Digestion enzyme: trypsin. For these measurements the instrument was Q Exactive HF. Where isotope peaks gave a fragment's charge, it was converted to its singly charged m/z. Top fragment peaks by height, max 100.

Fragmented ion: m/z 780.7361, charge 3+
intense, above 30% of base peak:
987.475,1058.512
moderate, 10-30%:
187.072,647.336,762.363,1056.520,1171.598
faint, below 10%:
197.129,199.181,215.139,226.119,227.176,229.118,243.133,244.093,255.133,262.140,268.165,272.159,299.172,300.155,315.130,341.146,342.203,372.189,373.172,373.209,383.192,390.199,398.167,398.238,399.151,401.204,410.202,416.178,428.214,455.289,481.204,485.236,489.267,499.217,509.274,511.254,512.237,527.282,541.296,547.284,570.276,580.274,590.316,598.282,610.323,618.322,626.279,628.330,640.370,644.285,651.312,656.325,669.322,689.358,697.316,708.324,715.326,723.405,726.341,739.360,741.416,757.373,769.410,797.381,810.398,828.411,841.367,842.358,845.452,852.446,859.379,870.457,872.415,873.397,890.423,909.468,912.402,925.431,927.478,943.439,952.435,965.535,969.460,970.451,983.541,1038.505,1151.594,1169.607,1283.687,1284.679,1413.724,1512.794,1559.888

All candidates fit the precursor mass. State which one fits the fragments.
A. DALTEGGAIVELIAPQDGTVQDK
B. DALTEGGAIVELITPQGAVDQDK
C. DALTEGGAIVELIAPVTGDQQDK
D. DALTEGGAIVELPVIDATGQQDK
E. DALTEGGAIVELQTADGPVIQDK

Answer: A, DALTEGGAIVELIAPQDGTVQDK. Matched b and y ions by option: 22 for A, 16 for B, 18 for C, 15 for D and 15 for E.

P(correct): 99%
Explained peaks:
187.072	b2+
197.129	int(LT-H2O)
199.181	int(LI-CO)
215.139	int(LT)
226.119	int(PQ)
227.176	int(LI)
229.118	int(VE)
243.133	int(EL)
244.093	int(QD)
262.140	y2+
272.159	a3+
299.172	int(GGAI)
300.155	b3+
315.130	int(EGGA)
341.146	int(PQD)
342.203	int(IVE)
372.189	y3-H2O+
373.172	y3-NH3+
373.209	a4+
383.192	b4-H2O+
390.199	y3+
398.167	int(PQDG)
401.204	b4+
455.289	int(IVEL)
485.236	y9-H2O++
489.267	y4+
499.217	int(PQDGT)
512.237	b5-H2O+
590.316	y5+
598.282	int(PQDGTV)
626.279	b7-H2O+
644.285	b7+
647.336	y6+
697.316	b8-H2O+
715.326	b8+
762.363	y7+
810.398	b9-H2O+
828.411	b9+
872.415	y8-H2O+
873.397	y8-NH3+
890.423	y8+
909.468	b10-H2O+
927.478	b10+
969.460	y9-H2O+
970.451	y9-NH3+
987.475	y9+
1038.505	b11-H2O+
1056.520	b11+
1058.512	y10+
1151.594	b12-H2O+
1169.607	b12+
1171.598	y11+
1284.679	y12+
1413.724	y13+
1512.794	y14+